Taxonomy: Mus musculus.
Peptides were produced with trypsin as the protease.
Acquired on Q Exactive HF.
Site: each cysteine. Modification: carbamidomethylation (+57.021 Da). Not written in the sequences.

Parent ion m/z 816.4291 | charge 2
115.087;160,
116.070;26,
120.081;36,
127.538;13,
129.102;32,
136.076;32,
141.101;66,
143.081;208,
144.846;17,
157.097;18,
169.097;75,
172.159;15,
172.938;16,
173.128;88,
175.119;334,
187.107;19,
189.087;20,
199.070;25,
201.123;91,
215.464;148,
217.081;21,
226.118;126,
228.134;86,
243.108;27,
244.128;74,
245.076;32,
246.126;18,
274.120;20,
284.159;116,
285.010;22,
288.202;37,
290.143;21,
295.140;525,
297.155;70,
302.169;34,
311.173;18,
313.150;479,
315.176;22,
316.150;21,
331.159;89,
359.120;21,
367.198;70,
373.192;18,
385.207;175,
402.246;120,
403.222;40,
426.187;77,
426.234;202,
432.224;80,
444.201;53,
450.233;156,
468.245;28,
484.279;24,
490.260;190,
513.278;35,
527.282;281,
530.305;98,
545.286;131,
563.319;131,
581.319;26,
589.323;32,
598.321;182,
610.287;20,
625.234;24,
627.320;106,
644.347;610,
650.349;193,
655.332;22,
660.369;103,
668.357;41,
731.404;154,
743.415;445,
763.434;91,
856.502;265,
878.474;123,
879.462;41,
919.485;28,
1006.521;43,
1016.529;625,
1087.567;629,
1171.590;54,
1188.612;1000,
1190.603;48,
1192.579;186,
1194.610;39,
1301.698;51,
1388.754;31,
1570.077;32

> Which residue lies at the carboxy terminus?
Arginine [R].

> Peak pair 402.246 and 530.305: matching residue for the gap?
Here the gap is 128.059, a match for glutamine (Q) with its residue mass of 128.059.

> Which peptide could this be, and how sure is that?
[+43.0058]-VTSLTACLVNQNLR
Assignment confidence: 0.90

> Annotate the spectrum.
175.119 is y1 | 288.202 is y2 | 402.246 is y3 | 530.305 is y4 | 644.347 is y5 | 743.415 is y6 | 856.502 is y7 | 1016.529 is y8 | 1087.567 is y9 | 1188.612 is y10 | 1301.698 is y11 | 143.081 is b1 | 244.128 is b2 | 331.159 is b3 | 545.286 is b5 | 513.278 is y4-17 | 627.320 is y5-17 | 1171.590 is y10-17 | 226.118 is b2-18 | 313.150 is b3-18 | 426.234 is b4-18 | 527.282 is b5-18 | 598.321 is b6-18 | 115.087 is a1 | 173.128 is int. SL-28 | 189.087 is int. TS | 201.123 is int. SL | 228.134 is int. NL | 243.108 is int. NQ | 246.126 is int. CL-28 | 274.120 is int. CL | 284.159 is int. TSL-18 | 302.169 is int. TSL | 373.192 is int. CLV | 403.222 is int. TSLT

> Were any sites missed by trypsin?
None present.

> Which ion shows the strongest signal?
m/z 1188.612: y10, the last 10 residues (TACLVNQNLR), charge 1+.

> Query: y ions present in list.
y1, y2, y3, y4, y5, y6, y7, y8, y9, y10 and y11.

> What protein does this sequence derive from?
Thy-1 membrane glycoprotein (Thy1, P01831), residues 22 to 35.